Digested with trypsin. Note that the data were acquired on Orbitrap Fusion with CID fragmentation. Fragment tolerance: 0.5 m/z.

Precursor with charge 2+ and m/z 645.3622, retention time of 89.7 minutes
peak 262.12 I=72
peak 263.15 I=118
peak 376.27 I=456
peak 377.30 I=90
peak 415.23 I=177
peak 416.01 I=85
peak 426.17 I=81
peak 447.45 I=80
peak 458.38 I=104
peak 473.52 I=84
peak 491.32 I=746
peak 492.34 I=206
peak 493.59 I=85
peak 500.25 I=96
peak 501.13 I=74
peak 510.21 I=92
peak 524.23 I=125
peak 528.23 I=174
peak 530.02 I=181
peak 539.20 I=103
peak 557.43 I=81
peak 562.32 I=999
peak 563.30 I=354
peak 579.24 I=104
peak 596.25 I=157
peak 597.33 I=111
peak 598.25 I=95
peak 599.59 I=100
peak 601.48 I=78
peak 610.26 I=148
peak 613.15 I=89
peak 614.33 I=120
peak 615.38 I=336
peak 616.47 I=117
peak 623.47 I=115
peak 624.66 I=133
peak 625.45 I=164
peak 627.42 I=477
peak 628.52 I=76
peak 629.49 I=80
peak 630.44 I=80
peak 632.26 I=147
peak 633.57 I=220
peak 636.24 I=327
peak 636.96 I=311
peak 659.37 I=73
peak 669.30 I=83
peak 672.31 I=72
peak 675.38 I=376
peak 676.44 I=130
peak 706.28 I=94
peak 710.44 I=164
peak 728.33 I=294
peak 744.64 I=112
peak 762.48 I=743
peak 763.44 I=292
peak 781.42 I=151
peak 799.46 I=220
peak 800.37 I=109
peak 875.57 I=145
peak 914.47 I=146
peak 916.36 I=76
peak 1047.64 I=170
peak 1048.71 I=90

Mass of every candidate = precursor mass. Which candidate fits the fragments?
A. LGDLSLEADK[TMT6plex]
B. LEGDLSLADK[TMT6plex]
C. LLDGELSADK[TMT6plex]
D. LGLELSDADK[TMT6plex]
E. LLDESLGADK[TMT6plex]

Option B.

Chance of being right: 0.99
Identified fragments:
m/z 376.27: y1
m/z 377.30: y1 iso1
m/z 415.23: b4
m/z 491.32: y2
m/z 492.34: y2 iso1
m/z 500.25: a5
m/z 510.21: b5-H2O
m/z 528.23: b5
m/z 562.32: y3
m/z 563.30: y3 iso1
m/z 615.38: b6
m/z 616.47: b6 iso1
m/z 636.24: precursor-H2O^2
m/z 675.38: y4
m/z 676.44: y4 iso1
m/z 710.44: b7-H2O
m/z 728.33: b7
m/z 762.48: y5
m/z 763.44: y5 iso1
m/z 781.42: b8-H2O
m/z 799.46: b8
m/z 800.37: b8 iso1
m/z 875.57: y6
m/z 914.47: b9
m/z 1047.64: y8
m/z 1048.71: y8 iso1